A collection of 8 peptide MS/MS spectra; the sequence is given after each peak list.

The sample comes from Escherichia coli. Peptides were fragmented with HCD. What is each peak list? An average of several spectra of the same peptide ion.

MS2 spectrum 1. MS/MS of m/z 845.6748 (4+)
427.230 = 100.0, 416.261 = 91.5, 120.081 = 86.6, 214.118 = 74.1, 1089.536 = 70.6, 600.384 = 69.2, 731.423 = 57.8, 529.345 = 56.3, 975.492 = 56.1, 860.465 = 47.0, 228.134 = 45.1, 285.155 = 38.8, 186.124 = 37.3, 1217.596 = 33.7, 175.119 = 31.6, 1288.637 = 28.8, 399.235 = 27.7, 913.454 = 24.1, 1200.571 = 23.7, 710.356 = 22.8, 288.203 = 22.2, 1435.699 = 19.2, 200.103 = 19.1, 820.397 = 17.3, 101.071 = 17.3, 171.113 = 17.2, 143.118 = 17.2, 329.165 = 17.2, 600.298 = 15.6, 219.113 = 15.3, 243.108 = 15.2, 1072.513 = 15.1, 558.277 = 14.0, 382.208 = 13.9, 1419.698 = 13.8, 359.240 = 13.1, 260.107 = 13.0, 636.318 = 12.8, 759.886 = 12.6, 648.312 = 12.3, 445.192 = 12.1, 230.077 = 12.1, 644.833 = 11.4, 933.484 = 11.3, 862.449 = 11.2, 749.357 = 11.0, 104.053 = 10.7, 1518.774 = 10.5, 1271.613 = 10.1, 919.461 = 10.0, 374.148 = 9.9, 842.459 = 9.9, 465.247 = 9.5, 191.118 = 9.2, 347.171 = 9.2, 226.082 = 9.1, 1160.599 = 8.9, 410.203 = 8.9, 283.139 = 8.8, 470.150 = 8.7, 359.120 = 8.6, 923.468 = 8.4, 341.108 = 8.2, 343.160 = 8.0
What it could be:
  [Succinyl]-LNVMQNLLTAHPDVQAVFAQNDEMALGALR, almost certain, 99%
Calculated mass: 3378.6700 Da
Source protein: Ribose import binding protein RbsB (rbsB, P02925)
Species: Escherichia coli
Identified fragments: 101.071 is imm Q, 104.053 is imm M, 120.081 is imm F, 143.118 is internal-AV-CO, 171.113 is internal-AV, 175.119 is y1, 186.124 is internal-NV-CO, 191.118 is internal-FA-CO, 200.103 is internal-QA, 214.118 is internal-NV, 219.113 is internal-FA, 228.134 is internal-NL, 230.077 is internal-ND, 243.108 is internal-QN, 260.107 is internal-MQ, 288.203 is y2, 341.108 is internal-NDE-H2O, 343.160 is internal-DVQ, 347.171 is internal-FAQ, 359.120 is internal-NDE, 359.240 is y3, 374.148 is internal-MQN, 416.261 is y4, 529.345 is y5, 600.298 is y11-H2O++, 600.384 is y6, 731.423 is y7, 842.459 is y8-H2O, 860.465 is y8, 923.468 is b16++, 975.492 is y9, 1072.513 is y10-NH3, 1089.536 is y10, 1200.571 is y11-NH3, 1217.596 is y11, 1271.613 is y12-NH3, 1288.637 is y12, 1435.699 is y13

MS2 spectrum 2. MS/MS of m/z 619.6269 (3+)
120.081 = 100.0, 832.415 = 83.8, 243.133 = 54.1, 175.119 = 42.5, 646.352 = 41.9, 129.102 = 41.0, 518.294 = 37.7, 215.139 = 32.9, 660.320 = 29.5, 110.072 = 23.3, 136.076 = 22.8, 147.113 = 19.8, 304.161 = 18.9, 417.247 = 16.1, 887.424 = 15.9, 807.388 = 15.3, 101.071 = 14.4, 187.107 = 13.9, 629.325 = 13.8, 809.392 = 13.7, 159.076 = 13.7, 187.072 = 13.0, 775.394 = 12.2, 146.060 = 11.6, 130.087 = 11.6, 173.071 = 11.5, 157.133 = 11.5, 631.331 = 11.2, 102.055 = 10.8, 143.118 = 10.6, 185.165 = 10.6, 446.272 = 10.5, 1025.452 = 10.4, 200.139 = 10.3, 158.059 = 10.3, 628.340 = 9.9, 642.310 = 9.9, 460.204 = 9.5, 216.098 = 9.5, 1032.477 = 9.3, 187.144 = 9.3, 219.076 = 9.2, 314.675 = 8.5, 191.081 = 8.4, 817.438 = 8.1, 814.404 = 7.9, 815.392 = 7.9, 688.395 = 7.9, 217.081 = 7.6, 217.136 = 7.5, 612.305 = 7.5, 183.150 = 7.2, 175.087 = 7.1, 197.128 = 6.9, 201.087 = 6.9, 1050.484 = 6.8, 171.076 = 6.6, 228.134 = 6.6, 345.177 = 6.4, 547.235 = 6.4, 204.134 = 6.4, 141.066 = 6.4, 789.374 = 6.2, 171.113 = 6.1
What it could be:
  TDKDSLFW[Dioxidation]GEQTIER, almost certain, 99%
Calculated mass: 1855.8588 Da
Source protein: Uncharacterized protein YccJ (yccJ, P0AB14)
Species: Escherichia coli
Identified fragments: 101.071 is imm Q, 102.055 is imm E, 120.081 is imm F, 159.076 is internal-GE-CO, 175.119 is y1, 187.072 is internal-GE, 187.144 is internal-TI-CO, 197.128 is internal-TI-H2O, 215.139 is internal-TI, 217.081 is b2, 243.133 is internal-IE, 304.161 is y2, 314.675 is y5-H2O++, 345.177 is b3, 417.247 is y3, 460.204 is b4, 518.294 is y4, 547.235 is b5, 628.340 is y5-H2O, 629.325 is y5-NH3, 642.310 is b6-H2O, 646.352 is y5, 660.320 is b6, 775.394 is y6, 789.374 is b7-H2O, 807.388 is b7, 814.404 is y7-H2O, 815.392 is y7-NH3, 832.415 is y7, 1025.452 is b8, 1032.477 is y8-H2O, 1050.484 is y8

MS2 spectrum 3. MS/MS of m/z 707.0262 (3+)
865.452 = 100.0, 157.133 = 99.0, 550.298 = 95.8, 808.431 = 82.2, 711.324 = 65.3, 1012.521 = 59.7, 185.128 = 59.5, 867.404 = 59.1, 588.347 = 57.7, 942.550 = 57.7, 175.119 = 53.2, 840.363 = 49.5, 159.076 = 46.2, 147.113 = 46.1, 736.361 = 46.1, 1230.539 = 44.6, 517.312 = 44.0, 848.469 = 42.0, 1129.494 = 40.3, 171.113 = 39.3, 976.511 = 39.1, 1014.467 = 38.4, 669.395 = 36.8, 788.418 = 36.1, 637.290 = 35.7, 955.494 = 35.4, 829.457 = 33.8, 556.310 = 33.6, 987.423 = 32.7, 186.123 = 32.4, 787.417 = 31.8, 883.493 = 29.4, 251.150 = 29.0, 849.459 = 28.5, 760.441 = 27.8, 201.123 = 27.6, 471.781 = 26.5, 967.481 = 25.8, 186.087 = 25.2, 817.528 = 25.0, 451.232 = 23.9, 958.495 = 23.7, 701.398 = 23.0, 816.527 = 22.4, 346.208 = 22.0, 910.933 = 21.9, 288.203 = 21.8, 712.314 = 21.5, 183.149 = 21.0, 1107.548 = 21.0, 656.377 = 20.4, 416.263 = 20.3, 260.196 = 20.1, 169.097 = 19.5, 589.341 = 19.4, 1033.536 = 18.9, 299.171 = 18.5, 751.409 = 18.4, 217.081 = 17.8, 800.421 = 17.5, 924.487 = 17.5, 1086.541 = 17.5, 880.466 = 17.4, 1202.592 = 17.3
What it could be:
  IHAEVPLSEMFGY[Carbamidomethyl]ATQLR, almost certain, 99%
Calculated mass: 2118.0568 Da
Source protein: Elongation factor G (fusA, P0A6M8)
Species: Escherichia coli
Identified fragments: 175.119 is y1, 251.150 is b2, 288.203 is y2, 416.263 is y3, 451.232 is b4, 517.312 is y4, 550.298 is b5, 588.347 is y5, 589.341 is y5 iso1, 760.441 is b7, 808.431 is y6, 829.457 is b8-H2O, 865.452 is y7, 958.495 is b9-H2O, 976.511 is b9, 1012.521 is y8, 1107.548 is b10

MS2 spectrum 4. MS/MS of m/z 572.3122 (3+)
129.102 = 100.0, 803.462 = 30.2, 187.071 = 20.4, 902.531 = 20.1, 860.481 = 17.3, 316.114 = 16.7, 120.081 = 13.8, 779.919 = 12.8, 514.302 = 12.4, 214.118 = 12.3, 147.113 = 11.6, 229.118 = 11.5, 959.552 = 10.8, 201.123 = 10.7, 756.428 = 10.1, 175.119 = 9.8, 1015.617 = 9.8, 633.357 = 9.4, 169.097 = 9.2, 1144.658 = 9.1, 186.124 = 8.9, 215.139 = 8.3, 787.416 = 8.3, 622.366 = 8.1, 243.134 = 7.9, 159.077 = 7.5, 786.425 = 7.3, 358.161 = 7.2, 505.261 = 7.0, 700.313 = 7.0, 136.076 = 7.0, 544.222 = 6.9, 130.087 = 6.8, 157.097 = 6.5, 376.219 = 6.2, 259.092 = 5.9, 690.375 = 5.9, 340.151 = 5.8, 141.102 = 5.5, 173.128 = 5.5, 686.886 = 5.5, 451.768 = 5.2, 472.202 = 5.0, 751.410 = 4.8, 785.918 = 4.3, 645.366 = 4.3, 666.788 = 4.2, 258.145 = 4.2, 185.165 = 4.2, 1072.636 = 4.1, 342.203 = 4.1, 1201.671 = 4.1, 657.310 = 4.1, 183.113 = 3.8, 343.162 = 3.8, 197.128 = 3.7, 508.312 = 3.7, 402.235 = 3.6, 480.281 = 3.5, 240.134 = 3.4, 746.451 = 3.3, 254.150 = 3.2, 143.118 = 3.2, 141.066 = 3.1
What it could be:
  [Carbamidomethyl]-VGEEVEIVGIKETQK, almost certain, 98%
Calculated mass: 1713.9149 Da
Identified fragments: 129.102 is a1, 130.087 is y1-NH3, 147.113 is y1, 157.097 is b1, 159.077 is internal-GE-CO, 186.124 is a2, 187.071 is internal-GE, 201.123 is internal-EV-CO, 214.118 is b2, 215.139 is internal-EI-CO, 229.118 is internal-EV, 243.134 is internal-EI, 258.145 is y2-NH3, 259.092 is internal-EE, 316.114 is internal-GEE, 340.151 is internal-EEV-H2O, 342.203 is internal-VEI, 343.162 is b3, 358.161 is internal-EEV, 376.219 is y3, 402.235 is y7++, 451.768 is y8++, 472.202 is b4, 505.261 is y4, 508.312 is y9++, 622.366 is y11++, 633.357 is y5, 686.886 is y12++, 700.313 is b6, 751.410 is y13++, 779.919 is y14++, 803.462 is y7, 902.531 is y8, 1015.617 is y9, 1144.658 is y10

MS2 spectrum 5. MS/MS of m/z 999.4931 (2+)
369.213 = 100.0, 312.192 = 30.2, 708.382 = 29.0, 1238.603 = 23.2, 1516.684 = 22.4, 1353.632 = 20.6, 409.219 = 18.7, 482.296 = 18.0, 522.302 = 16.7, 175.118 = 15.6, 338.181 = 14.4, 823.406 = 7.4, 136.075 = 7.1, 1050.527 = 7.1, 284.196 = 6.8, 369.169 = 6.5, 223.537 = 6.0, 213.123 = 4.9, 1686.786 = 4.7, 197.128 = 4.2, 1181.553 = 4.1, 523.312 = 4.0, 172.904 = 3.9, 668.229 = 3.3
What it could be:
  [Formyl]-LAVGLYDGMNLDWLAYR, almost certain, 99%
Calculated mass: 1996.9717 Da
Source protein: Tryptophanase (tnaA, P0A853)
Species: Escherichia coli
Identified fragments: 136.075 is imm Y, 175.118 is y1, 213.123 is b2, 284.196 is a3, 312.192 is b3, 338.181 is y2, 369.213 is b4, 409.219 is y3, 482.296 is b5, 522.302 is y4, 523.312 is y4 iso1, 708.382 is y5, 823.406 is y6, 1050.527 is y8, 1238.603 is y10, 1353.632 is y11, 1516.684 is y12, 1686.786 is y14

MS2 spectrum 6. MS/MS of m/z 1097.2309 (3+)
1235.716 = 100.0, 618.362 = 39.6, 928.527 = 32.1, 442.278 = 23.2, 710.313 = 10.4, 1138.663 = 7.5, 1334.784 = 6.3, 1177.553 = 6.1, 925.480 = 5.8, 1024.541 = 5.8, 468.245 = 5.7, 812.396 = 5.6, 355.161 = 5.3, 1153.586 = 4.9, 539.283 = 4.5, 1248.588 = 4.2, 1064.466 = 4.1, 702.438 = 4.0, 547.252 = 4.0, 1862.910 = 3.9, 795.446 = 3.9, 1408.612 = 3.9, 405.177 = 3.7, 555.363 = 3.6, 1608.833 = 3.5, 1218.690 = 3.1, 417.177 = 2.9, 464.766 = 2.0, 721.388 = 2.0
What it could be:
  PQEIAC[Carbamidomethyl]IIVEPVAGNM[Oxidation]NCVPPLPEFLPGLR, highly likely, 90%
Calculated mass: 3288.6709 Da
Source protein: Glutamate-1-semialdehyde 2,1-aminomutase (hemL, P23893)
Species: Escherichia coli
Identified fragments: 355.161 is b3, 442.278 is y4, 464.766 is y8++, 468.245 is b4, 539.283 is b5, 555.363 is y5, 618.362 is y11++, 812.396 is b7, 925.480 is b8, 928.527 is y8, 1024.541 is b9, 1138.663 is y10, 1153.586 is b10, 1218.690 is y11-NH3, 1235.716 is y11, 1334.784 is y12

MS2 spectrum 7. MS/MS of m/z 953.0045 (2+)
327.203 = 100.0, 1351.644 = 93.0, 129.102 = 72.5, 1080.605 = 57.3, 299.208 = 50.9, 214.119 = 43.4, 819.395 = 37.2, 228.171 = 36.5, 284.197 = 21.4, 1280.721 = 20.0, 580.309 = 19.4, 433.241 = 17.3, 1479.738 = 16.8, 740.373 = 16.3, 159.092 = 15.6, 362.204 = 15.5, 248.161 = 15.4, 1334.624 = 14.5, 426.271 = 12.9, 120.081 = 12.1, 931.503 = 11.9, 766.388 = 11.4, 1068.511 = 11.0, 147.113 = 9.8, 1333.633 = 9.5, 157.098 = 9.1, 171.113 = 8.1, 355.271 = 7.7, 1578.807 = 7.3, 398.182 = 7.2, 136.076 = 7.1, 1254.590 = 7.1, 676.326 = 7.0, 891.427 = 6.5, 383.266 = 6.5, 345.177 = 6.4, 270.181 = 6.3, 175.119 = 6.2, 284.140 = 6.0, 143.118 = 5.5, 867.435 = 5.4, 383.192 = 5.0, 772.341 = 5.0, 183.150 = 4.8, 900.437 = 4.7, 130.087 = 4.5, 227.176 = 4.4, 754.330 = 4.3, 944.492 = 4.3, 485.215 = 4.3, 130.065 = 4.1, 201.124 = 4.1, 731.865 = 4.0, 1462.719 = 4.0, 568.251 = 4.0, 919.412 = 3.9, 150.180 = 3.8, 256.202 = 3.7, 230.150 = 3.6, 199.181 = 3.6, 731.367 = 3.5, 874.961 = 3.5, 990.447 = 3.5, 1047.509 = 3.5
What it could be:
  [Carbamyl]-LGIVKPWNSTWFANTK, almost certain, 99%
Calculated mass: 1903.9945 Da
Source protein: Small ribosomal subunit protein uS3 (rpsC, P0A7V3)
Species: Escherichia coli
Identified fragments: 120.081 is imm F, 129.102 is a1, 130.087 is y1-NH3, 143.118 is internal-GI-CO, 147.113 is y1, 157.098 is b1, 159.092 is imm W, 171.113 is internal-GI, 214.119 is b2, 228.171 is internal-VK, 230.150 is y2-H2O, 248.161 is y2, 270.181 is internal-GIV, 284.140 is internal-PW, 299.208 is a3, 327.203 is b3, 345.177 is y3-NH3, 362.204 is y3, 398.182 is internal-PWN, 426.271 is b4, 433.241 is y4, 485.215 is internal-PWNS, 580.309 is y5, 676.326 is y11++, 731.367 is y12-H2O++, 731.865 is y12-NH3++, 740.373 is y12++, 766.388 is y6, 772.341 is internal-PWNSTW, 867.435 is y7, 874.961 is y15++, 944.492 is precursor-NH3++, 1068.511 is y9, 1254.590 is y10, 1333.633 is y11-H2O, 1334.624 is y11-NH3, 1351.644 is y11, 1462.719 is y12-NH3, 1479.738 is y12, 1578.807 is y13

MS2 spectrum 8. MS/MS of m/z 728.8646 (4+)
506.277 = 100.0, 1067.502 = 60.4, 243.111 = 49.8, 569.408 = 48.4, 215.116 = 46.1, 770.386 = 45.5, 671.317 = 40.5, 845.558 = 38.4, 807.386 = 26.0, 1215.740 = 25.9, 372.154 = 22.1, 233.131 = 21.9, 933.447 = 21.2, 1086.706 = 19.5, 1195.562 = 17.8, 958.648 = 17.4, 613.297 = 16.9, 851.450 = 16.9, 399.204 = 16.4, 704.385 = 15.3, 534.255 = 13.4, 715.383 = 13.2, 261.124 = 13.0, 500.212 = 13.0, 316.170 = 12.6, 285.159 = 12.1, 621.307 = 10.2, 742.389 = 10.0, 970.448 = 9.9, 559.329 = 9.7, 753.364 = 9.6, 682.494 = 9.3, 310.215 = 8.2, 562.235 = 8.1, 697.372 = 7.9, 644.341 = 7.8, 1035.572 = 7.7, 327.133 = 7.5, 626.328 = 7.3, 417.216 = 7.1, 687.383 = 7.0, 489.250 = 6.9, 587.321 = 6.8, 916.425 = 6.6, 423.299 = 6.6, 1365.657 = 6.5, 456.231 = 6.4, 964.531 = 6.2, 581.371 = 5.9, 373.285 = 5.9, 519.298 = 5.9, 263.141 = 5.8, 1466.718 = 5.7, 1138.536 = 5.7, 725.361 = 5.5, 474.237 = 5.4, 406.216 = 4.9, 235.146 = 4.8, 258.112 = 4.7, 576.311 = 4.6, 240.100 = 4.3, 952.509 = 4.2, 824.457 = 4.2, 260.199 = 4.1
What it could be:
  [Carbamidomethyl]-VQNTNGVYVVPAFTGLGAPYWDPYAR, almost certain, 99%
Calculated mass: 2911.4293 Da
Source protein: Glycerol kinase (glpK, P0A6F3)
Species: Escherichia coli
Identified fragments: 215.116 is internal-QN-CO, 233.131 is internal-PY-CO, 235.146 is internal-VY-CO, 243.111 is internal-QN, 261.124 is internal-PY, 263.141 is internal-VY, 285.159 is b2, 316.170 is internal-PAF, 399.204 is b3, 417.216 is internal-PAFT, 474.237 is internal-PAFTG, 489.250 is y4-NH3, 506.277 is y4, 534.255 is y8++, 562.235 is internal-PYWD, 587.321 is internal-PAFTGL, 621.307 is y5, 671.317 is b6, 742.389 is a7, 753.364 is b7-NH3, 770.386 is b7, 807.386 is y6, 916.425 is b8-NH3, 933.447 is b8, 970.448 is y7, 1067.502 is y8, 1138.536 is y9, 1195.562 is y10, 1365.657 is y12, 1466.718 is y13